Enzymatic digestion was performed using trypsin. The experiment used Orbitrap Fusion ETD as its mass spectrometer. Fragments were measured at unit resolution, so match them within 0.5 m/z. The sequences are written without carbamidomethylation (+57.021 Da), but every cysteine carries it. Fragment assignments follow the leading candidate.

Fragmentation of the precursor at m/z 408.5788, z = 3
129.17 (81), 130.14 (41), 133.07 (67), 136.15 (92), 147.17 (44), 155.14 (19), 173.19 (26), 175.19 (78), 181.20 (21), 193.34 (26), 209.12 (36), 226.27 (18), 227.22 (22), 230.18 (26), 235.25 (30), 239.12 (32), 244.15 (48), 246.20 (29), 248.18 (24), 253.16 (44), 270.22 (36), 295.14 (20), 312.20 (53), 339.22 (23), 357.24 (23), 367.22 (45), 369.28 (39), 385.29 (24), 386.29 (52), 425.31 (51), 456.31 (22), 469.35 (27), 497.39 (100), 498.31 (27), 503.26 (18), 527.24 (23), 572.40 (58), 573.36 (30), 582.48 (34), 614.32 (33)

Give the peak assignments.
b4 = 497.39 | y1 = 147.17 | b3 = 369.28 | b2 = 270.22 | y6 = 614.32 | b4 isotope = 498.31 | y2-H2O = 230.18 | y3 2+ = 193.34 | y2 = 248.18 | y5 = 527.24 | y4 = 456.31

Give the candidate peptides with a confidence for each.
IRVQLSAAHTK - almost certain